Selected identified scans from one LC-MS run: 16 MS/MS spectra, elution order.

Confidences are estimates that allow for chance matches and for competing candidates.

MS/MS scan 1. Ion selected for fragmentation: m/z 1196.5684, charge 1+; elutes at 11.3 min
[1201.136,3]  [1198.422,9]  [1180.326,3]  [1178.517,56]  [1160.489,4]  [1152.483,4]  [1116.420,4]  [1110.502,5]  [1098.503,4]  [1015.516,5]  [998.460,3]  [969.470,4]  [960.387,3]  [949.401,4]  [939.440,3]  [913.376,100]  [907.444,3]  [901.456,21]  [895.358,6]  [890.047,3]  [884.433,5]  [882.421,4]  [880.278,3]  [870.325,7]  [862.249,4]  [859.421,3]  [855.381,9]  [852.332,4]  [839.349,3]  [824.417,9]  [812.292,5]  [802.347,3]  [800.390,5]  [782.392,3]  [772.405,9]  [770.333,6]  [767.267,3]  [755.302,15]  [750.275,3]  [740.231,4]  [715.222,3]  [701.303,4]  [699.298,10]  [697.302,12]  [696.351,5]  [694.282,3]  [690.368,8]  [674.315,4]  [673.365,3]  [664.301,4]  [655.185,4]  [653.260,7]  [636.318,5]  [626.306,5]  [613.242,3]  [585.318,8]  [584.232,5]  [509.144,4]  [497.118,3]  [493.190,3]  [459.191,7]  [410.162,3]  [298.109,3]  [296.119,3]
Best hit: EVLDKSQTNY (confidence 90%)
Modified residues: none; Chemical formula: C51H81N13O20; Bonds covered: 5 of 9; Source protein: EF-hand domain-containing family member C2 (EFHC2, Q5JST6); Protein's organism: Homo sapiens; Neutral mass: 1195.561 Da
Explained peaks: 296.119 [y2], 585.318 [b5], 772.405 [a7], 782.392 [b7-18], 800.390 [b7], 855.381 [y7], 884.433 [b8-17], 901.456 [b8], 998.460 [b9-17], 1015.516 [b9], 1178.517 [precursor-18]

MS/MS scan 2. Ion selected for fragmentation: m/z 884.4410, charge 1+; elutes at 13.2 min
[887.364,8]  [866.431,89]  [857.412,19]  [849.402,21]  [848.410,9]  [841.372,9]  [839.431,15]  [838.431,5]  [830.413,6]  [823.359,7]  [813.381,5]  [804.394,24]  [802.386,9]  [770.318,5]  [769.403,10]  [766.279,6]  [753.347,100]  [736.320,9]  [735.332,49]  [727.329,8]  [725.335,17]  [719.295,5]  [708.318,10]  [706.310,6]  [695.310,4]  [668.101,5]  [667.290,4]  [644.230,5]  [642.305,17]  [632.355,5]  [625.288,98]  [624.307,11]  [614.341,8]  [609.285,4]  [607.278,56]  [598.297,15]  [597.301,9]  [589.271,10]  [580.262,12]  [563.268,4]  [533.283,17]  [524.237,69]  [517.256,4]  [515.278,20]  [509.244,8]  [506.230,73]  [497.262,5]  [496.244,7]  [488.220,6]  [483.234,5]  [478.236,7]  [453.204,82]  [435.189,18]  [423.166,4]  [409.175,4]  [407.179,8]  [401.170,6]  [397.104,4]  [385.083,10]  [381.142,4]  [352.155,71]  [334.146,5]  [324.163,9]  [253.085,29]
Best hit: DHVTATQL (confidence 99%)
Modified residues: none; Chemical formula: C37H61N11O14; Bonds covered: 7 of 7; Source protein: Lipopolysaccharide-responsive and beige-like anchor protein (LRBA, P50851); Protein's organism: Homo sapiens; Neutral mass: 883.434 Da
Explained peaks: 253.085 [b2], 324.163 [a3], 352.155 [b3], 435.189 [b4-18], 453.204 [b4], 496.244 [a5], 506.230 [b5-18], 515.278 [y5-18], 524.237 [b5], 533.283 [y5], 607.278 [b6-18], 614.341 [y6-18], 625.288 [b6], 632.355 [y6], 725.335 [a7], 735.332 [b7-18], 736.320 [b7-17], 753.347 [b7], 769.403 [y7], 866.431 [precursor-18]

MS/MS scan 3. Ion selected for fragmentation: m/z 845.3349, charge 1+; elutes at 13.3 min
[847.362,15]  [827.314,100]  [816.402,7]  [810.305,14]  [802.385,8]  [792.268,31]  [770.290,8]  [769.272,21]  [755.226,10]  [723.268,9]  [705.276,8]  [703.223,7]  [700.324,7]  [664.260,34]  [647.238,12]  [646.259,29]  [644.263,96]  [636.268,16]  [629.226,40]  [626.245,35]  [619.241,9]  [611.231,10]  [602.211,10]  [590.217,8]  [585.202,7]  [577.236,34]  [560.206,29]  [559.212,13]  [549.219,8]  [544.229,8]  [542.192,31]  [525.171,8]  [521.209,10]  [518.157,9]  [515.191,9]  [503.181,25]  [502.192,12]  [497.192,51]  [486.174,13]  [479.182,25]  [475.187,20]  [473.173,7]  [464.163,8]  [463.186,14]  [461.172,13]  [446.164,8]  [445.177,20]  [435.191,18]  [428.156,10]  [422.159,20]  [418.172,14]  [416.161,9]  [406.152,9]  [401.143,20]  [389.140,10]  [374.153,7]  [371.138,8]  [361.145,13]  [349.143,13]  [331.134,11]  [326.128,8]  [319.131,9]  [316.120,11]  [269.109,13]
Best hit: SNFGGGGSY (confidence 99%)
Modified residues: none; Chemical formula: C36H48N10O14; Bonds covered: 6 of 8; Neutral mass: 844.328 Da
Explained peaks: 269.109 [y2], 319.131 [internal NFG], 326.128 [y3], 349.143 [b3], 389.140 [b4-17], 422.159 [y5-18], 435.191 [a5], 445.177 [b5-18], 446.164 [b5-17], 463.186 [b5], 479.182 [y6-18], 497.192 [y6], 502.192 [b6-18], 503.181 [b6-17], 559.212 [b7-18], 560.206 [b7-17], 577.236 [b7], 626.245 [y7-18], 636.268 [a8], 644.263 [y7], 646.259 [b8-18], 647.238 [b8-17], 664.260 [b8], 827.314 [precursor-18]

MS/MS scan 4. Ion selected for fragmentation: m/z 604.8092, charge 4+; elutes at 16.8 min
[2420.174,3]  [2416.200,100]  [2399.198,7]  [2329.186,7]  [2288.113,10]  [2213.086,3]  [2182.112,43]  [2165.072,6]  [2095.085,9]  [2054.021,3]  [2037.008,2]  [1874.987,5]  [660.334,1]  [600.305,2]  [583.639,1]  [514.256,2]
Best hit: SFSGYKIYPGHGRRYARTDGK (confidence 90%)
Modified residues: none; Chemical formula: C108H162N34O30; Bonds covered: 5 of 20; Source protein: Large ribosomal subunit protein eL24 (RPL24, P83731); Protein's organism: Homo sapiens; Neutral mass: 2415.208 Da
Explained peaks: 600.305 [precursor-18(4+)], 1874.987 [y16], 2095.085 [y18], 2165.072 [y19-17], 2182.112 [y19], 2213.086 [b19], 2329.186 [y20], 2416.200 [precursor]

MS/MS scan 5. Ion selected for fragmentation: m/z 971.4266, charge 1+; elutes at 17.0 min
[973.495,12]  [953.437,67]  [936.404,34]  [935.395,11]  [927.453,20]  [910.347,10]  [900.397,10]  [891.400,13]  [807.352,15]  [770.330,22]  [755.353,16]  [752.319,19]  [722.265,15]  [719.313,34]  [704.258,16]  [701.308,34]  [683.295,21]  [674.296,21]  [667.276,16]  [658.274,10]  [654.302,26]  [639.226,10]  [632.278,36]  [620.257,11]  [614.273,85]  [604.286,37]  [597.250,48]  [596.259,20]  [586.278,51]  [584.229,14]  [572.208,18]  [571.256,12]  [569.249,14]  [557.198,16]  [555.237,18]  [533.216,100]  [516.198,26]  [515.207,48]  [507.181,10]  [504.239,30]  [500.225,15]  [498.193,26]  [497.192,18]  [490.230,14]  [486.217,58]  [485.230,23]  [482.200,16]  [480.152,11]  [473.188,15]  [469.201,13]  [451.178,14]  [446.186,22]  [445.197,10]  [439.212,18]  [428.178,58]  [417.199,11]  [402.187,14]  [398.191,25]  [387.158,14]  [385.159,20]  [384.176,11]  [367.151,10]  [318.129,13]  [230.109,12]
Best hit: SETQSVSSF (confidence 99%)
Modified residues: none; Chemical formula: C40H62N10O18; Bonds covered: 6 of 8; Source protein: SH3 domain-binding protein 5 (SH3BP5, O60239); Protein's organism: Homo sapiens; Neutral mass: 970.419 Da
Explained peaks: 318.129 [b3], 428.178 [b4-18], 439.212 [y4], 446.186 [b4], 515.207 [b5-18], 516.198 [b5-17], 533.216 [b5], 604.286 [a6], 614.273 [b6-18], 632.278 [b6], 654.302 [y6], 701.308 [b7-18], 719.313 [b7], 755.353 [y7], 953.437 [precursor-18]

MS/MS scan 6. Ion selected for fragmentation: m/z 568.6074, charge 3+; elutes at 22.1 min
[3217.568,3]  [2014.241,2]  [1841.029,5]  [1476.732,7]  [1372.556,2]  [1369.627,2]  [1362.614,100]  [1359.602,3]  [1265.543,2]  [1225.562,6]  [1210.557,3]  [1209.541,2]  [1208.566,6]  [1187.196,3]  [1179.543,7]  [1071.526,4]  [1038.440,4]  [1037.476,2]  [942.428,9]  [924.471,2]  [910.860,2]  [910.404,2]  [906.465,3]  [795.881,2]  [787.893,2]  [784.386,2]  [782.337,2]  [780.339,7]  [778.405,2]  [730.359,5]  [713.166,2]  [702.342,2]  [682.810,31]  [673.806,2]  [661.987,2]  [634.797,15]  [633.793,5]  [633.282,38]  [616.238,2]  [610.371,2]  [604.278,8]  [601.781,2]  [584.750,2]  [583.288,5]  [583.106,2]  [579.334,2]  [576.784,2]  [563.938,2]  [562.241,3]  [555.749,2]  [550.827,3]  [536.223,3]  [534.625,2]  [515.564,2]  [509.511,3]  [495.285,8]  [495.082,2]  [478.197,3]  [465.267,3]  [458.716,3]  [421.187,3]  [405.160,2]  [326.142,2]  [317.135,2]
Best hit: EVIPPMKEFPDQHH (confidence 99%)
Modified residues: none; Chemical formula: C77H114N20O22S; Bonds covered: 9 of 13; Source protein: NADH dehydrogenase [ubiquinone] 1 beta subcomplex subunit 6 (NDUFB6, O95139); Protein's organism: Homo sapiens; Neutral mass: 1702.800 Da
Explained peaks: 317.135 [y5(2+)], 421.187 [y3], 478.197 [internal PDQH], 536.223 [y4], 583.288 [internal PPMKE], 584.750 [y9(2+)], 616.238 [y5-17], 633.282 [y5], 633.793 [b11-17(2+)], 730.359 [internal PPMKEF], 778.405 [b7-17], 780.339 [y6], 787.893 [y13(2+)], 906.465 [b8-18], 924.471 [b8], 1037.476 [y8], 1071.526 [b9], 1265.543 [y10], 1362.614 [y11]

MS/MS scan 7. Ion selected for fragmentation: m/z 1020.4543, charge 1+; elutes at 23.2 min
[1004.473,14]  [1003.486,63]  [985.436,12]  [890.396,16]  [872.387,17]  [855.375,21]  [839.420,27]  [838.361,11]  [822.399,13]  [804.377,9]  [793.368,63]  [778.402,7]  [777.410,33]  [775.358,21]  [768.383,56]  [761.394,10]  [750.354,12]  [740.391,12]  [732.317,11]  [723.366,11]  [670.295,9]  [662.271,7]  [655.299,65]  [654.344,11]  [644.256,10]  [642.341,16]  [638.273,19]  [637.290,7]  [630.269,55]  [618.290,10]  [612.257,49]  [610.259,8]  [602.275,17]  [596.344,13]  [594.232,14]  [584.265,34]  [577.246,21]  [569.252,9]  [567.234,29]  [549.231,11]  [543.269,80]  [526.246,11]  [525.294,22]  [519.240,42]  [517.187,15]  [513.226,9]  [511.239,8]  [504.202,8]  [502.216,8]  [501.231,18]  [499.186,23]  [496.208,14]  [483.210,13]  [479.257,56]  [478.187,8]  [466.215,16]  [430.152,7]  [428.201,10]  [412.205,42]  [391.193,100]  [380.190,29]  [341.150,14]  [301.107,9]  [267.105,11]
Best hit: ESIDGQPGAF (confidence 90%)
Modified residues: none; Chemical formula: C44H65N11O17; Bonds covered: 4 of 9; Source protein: Large ribosomal subunit protein uL18 (RPL5, P46777); Protein's organism: Homo sapiens; Neutral mass: 1019.447 Da
Explained peaks: 301.107 [internal DGQ], 391.193 [y4], 502.216 [b5], 519.240 [y5], 602.275 [a6], 612.257 [b6-18], 630.269 [b6], 804.377 [y8], 838.361 [b9-17], 855.375 [b9]

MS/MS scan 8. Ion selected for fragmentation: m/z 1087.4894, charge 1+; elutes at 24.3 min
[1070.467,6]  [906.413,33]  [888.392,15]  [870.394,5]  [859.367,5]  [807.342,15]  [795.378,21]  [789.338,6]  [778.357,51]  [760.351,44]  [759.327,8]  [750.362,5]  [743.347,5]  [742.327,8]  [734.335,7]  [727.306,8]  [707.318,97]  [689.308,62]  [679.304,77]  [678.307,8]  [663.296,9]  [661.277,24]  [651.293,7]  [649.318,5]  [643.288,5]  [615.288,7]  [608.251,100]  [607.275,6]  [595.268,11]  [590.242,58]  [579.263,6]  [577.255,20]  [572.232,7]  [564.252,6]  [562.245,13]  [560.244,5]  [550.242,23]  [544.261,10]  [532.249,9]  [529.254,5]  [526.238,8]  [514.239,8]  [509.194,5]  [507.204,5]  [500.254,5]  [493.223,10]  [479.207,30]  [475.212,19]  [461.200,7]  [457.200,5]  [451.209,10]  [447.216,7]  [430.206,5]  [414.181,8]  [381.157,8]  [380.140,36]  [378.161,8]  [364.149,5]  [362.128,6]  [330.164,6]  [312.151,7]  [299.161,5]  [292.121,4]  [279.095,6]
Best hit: EVTYDVAQY (confidence 99%)
Modified residues: none; Chemical formula: C49H70N10O18; Bonds covered: 7 of 8; Source protein: Ras association domain-containing protein 2 (RASSF2, P50749); Protein's organism: Homo sapiens; Neutral mass: 1086.482 Da
Explained peaks: 279.095 [internal YD], 330.164 [b3], 362.128 [internal TYD-18], 378.161 [internal YDV], 380.140 [internal TYD], 475.212 [b4-18], 479.207 [internal VTYD], 493.223 [b4], 577.255 [y5-18], 590.242 [b5-18], 595.268 [y5], 608.251 [b5], 689.308 [b6-18], 707.318 [b6], 750.362 [a7], 760.351 [b7-18], 778.357 [b7], 859.367 [y7], 888.392 [b8-18], 906.413 [b8], 1070.467 [precursor-17]

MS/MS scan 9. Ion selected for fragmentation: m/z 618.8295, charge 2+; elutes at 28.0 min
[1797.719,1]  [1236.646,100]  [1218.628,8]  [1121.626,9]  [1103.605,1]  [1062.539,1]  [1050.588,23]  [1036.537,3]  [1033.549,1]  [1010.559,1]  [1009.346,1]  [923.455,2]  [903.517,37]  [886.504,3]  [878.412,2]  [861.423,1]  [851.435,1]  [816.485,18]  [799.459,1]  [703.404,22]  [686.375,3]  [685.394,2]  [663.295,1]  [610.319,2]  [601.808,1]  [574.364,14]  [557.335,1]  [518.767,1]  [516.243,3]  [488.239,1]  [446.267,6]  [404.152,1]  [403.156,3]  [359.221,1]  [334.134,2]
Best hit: DAFSLEKSLAR (confidence 99%)
Modified residues: none; Chemical formula: C54H89N15O18; Bonds covered: 9 of 10; Source protein: Zinc finger protein 687 (ZNF687, Q8N1G0); Protein's organism: Homo sapiens; Neutral mass: 1235.644 Da
Explained peaks: 334.134 [b3], 403.156 [b4-18], 404.152 [b4-18 13C], 446.267 [y4], 516.243 [b5-18], 557.335 [y5-17], 574.364 [y5], 610.319 [precursor-17(2+)], 663.295 [b6], 685.394 [y6-18], 686.375 [y6-17], 703.404 [y6], 799.459 [y7-17], 816.485 [y7], 878.412 [b8], 886.504 [y8-17], 903.517 [y8], 1033.549 [y9-17], 1050.588 [y9], 1062.539 [b10], 1103.605 [y10-18], 1121.626 [y10], 1236.646 [precursor]

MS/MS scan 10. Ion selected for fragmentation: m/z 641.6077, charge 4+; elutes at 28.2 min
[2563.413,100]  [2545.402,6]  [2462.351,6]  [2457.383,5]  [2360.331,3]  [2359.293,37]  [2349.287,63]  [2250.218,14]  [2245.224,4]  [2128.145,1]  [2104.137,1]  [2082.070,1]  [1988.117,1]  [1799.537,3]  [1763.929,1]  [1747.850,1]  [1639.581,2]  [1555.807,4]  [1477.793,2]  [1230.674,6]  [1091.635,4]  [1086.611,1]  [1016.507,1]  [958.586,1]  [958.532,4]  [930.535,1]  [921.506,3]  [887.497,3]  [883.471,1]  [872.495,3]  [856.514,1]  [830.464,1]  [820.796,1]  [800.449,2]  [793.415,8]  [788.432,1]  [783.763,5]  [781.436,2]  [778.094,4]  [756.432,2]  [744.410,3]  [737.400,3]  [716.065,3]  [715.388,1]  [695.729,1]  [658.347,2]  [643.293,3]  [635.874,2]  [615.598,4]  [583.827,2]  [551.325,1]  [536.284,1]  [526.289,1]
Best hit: TLVTRTQGTKIASDGLKGRVFEVS (confidence 90%)
Modified residues: none; Chemical formula: C111H191N33O36; Bonds covered: 11 of 23; Source protein: Small ribosomal subunit protein eS1 (RPS3A, P61247); Protein's organism: Homo sapiens; Neutral mass: 2562.402 Da
Explained peaks: 635.874 [b12(2+)], 783.763 [y22(3+)], 793.415 [y7], 800.449 [b7], 921.506 [y8], 930.535 [a9], 958.532 [b9], 1086.611 [b10], 1091.635 [y10], 1477.793 [y14], 1763.929 [y17], 2250.218 [y21], 2349.287 [y22], 2359.293 [b22], 2360.331 [b22 13C], 2462.351 [y23], 2563.413 [precursor]

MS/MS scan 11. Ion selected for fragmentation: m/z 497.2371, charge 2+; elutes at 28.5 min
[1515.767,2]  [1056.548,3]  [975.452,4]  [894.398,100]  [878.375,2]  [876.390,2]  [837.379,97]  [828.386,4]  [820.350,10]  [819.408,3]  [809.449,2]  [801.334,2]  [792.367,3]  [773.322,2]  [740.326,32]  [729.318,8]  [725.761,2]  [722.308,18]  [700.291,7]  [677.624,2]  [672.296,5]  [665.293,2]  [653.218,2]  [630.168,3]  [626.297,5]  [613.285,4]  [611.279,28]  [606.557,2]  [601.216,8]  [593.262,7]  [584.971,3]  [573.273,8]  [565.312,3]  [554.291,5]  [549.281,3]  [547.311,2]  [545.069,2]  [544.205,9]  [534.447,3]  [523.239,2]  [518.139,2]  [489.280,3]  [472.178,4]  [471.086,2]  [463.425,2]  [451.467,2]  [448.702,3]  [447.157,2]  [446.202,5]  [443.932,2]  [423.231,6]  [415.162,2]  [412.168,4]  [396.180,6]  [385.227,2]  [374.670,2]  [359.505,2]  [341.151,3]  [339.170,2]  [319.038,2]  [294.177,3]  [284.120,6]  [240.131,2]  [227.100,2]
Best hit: VGPEGMEKF (confidence 99%)
Modified residues: none; Chemical formula: C44H68N10O14S; Bonds covered: 7 of 8; Neutral mass: 992.460 Da
Explained peaks: 227.100 [internal PE], 284.120 [internal GPE], 294.177 [y2], 415.162 [internal PEGM], 423.231 [y3], 446.202 [internal GMEK], 447.157 [internal EGME], 544.205 [internal PEGME], 593.262 [y5-18], 611.279 [y5], 672.296 [a7], 700.291 [b7], 722.308 [y6-18], 740.326 [y6], 820.350 [y7-17], 828.386 [b8], 837.379 [y7], 876.390 [y8-18], 894.398 [y8]

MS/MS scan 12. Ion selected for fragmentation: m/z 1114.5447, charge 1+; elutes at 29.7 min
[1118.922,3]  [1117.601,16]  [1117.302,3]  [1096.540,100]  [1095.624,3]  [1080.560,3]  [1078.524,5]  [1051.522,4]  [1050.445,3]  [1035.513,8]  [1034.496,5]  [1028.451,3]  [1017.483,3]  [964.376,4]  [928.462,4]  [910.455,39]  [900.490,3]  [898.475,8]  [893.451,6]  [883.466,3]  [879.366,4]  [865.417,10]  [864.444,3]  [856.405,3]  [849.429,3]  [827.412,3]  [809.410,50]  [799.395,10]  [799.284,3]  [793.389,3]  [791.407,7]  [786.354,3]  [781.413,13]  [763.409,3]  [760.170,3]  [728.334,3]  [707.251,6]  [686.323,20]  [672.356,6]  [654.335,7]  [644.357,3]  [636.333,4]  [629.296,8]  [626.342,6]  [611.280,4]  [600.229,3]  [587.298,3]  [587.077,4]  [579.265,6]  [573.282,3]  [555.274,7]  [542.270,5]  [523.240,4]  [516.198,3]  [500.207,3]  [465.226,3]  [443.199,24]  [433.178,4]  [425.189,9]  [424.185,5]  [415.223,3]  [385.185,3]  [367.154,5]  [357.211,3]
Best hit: ESVIGSVHTW (confidence 99%)
Modified residues: none; Chemical formula: C50H75N13O16; Bonds covered: 8 of 9; Source protein: Glypican-1 (GPC1, P35052); Protein's organism: Homo sapiens; Neutral mass: 1113.537 Da
Explained peaks: 357.211 [internal SVIG], 425.189 [y3-18], 443.199 [y3], 542.270 [y4], 555.274 [b6-18], 573.282 [b6], 611.280 [y5-18], 629.296 [y5], 644.357 [a7], 654.335 [b7-18], 672.356 [b7], 686.323 [y6], 781.413 [a8], 791.407 [b8-18], 799.395 [y7], 809.410 [b8], 898.475 [y8], 910.455 [b9], 1096.540 [precursor-18]

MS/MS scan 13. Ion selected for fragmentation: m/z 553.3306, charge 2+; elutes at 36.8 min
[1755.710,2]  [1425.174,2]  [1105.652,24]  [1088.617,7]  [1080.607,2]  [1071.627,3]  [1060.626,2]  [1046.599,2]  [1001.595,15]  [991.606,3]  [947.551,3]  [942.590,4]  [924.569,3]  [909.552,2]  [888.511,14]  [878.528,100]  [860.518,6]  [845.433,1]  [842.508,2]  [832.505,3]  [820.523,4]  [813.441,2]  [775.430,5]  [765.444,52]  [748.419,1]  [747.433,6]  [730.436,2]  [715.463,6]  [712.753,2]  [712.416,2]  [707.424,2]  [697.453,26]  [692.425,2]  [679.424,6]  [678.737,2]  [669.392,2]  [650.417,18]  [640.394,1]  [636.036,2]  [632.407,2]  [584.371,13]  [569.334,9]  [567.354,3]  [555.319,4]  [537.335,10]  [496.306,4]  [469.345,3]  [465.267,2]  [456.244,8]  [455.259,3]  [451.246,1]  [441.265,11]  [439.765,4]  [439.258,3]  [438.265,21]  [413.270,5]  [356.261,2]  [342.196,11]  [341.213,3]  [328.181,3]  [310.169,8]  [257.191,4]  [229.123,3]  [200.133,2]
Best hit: NIIDLVKKY (confidence 99%)
Modified residues: none; Chemical formula: C52H88N12O14; Bonds covered: 8 of 8; Source protein: Signal transducer and activator of transcription 3 (STAT3, P40763); Protein's organism: Homo sapiens; Neutral mass: 1104.647 Da
Explained peaks: 200.133 [a2], 257.191 [internal KK], 310.169 [y2], 328.181 [internal DLV], 341.213 [b3], 342.196 [internal IID], 356.261 [internal VKK], 438.265 [y3], 439.765 [y7(2+)], 441.265 [internal IDLV], 456.244 [b4], 469.345 [internal LVKK], 496.306 [y8(2+)], 537.335 [y4], 569.334 [b5], 650.417 [y5], 747.433 [y6-18], 748.419 [y6-17], 765.444 [y6], 860.518 [y7-18], 878.528 [y7], 924.569 [b8], 991.606 [y8], 1105.652 [precursor]

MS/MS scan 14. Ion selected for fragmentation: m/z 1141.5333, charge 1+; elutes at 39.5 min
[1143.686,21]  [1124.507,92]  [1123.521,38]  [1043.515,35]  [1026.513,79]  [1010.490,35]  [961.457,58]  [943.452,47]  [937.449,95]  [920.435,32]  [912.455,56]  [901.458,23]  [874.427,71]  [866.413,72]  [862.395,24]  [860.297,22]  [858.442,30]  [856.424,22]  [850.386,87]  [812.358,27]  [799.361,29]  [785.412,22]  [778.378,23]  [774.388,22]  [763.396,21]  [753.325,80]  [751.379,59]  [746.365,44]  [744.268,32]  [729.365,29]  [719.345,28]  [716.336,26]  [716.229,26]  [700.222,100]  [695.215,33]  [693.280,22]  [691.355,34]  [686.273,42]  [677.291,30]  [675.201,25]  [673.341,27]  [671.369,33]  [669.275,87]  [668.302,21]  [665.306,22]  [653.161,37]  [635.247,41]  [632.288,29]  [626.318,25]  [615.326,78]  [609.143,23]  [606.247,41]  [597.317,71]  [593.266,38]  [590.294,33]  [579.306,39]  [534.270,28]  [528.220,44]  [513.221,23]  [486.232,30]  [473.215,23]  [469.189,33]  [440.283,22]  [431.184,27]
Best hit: DPANAHFIAW (confidence 99%)
Modified residues: none; Chemical formula: C54H72N14O14; Bonds covered: 5 of 9; Source protein: ETS translocation variant 5 (ETV5, P41161); Protein's organism: Homo sapiens; Neutral mass: 1140.526 Da
Explained peaks: 673.341 [y5], 753.325 [b7], 866.413 [b8], 920.435 [b9-17], 937.449 [b9], 1026.513 [y9], 1123.521 [precursor-18], 1124.507 [precursor-17]
Likely also present: ETLLGTMQSY (1+, m/z 1142.53): 615.326 [b6], 686.273 [y6], 746.365 [b7], 799.361 [y7], 874.427 [b8], 912.455 [y8], 961.457 [b9]

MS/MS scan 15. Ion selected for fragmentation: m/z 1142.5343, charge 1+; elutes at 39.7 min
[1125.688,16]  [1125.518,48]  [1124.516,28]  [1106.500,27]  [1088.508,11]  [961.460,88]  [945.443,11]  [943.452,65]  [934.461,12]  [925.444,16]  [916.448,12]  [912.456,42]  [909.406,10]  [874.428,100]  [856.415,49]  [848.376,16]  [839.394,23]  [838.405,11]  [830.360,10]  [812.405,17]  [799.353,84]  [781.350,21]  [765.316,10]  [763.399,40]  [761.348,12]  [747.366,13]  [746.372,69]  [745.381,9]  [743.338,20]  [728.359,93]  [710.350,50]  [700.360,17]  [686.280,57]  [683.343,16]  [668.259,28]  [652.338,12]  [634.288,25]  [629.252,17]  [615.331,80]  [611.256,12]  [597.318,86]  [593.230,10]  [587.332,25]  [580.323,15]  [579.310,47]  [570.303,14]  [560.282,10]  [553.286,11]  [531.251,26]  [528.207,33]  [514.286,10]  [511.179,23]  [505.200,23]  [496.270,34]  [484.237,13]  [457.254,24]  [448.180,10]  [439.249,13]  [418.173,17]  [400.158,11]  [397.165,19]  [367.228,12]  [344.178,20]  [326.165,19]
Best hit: ETLLGTMQSY (confidence 99%)
Modified residues: none; Chemical formula: C49H79N11O18S; Bonds covered: 8 of 9; Source protein: Peroxisome proliferator-activated receptor gamma coactivator-related protein 1 (PPRC1, Q5VV67); Protein's organism: Homo sapiens; Neutral mass: 1141.527 Da
Explained peaks: 344.178 [b3], 397.165 [y3], 418.173 [internal GTMQ], 448.180 [internal TMQS], 457.254 [b4], 496.270 [b5-18], 514.286 [b5], 528.207 [y4], 587.332 [a6], 597.318 [b6-18], 611.256 [y5-18], 615.331 [b6], 629.252 [y5], 668.259 [y6-18], 686.280 [y6], 728.359 [b7-18], 746.372 [b7], 747.366 [b7 13C], 781.350 [y7-18], 799.353 [y7], 856.415 [b8-18], 874.428 [b8], 912.456 [y8], 943.452 [b9-18], 961.460 [b9], 1124.516 [precursor-18], 1125.518 [precursor-17]

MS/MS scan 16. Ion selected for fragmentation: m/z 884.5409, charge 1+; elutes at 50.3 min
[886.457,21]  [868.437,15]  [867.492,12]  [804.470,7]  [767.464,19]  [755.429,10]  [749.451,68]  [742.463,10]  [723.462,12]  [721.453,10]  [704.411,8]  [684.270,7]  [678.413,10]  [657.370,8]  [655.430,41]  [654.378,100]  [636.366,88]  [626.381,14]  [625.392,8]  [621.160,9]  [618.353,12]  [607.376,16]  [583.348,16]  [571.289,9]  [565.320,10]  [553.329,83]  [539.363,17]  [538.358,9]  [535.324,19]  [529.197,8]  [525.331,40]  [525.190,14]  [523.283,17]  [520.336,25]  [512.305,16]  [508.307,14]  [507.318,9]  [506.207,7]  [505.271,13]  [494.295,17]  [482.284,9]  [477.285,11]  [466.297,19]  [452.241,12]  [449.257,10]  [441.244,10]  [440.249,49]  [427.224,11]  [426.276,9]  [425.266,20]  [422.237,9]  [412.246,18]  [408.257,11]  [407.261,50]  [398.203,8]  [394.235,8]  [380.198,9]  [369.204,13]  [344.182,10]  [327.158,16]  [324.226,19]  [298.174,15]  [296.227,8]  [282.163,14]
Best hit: AASPIITLV (confidence 98%)
Modified residues: none; Chemical formula: C41H73N9O12; Bonds covered: 7 of 8; Source protein: Nuclear pore membrane glycoprotein 210 (NUP210, Q8TEM1); Protein's organism: Homo sapiens; Neutral mass: 883.534 Da
Explained peaks: 298.174 [internal SPI], 324.226 [internal PII], 327.158 [b4], 369.204 [internal ASPI], 412.246 [a5], 422.237 [b5-18], 425.266 [internal PIIT], 426.276 [internal PIIT 13C], 440.249 [b5], 525.331 [a6], 535.324 [b6-18], 538.358 [internal PIITL], 553.329 [b6], 626.381 [a7], 636.366 [b7-18], 654.378 [b7], 655.430 [y6], 742.463 [y7], 749.451 [b8-18], 767.464 [b8], 867.492 [precursor-17]

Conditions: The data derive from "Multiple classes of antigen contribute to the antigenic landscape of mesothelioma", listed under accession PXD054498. Taxon: Homo sapiens. Recorded for this sample: material: pleural effusion cells; clinical group: epithelioid malignant pleural mesothelioma; extract: HLA class I peptides (W6/32 immunoprecipitation). The workflow contained no protease digestion step. The instrument in this experiment was Bruker Daltonics timsTOF series.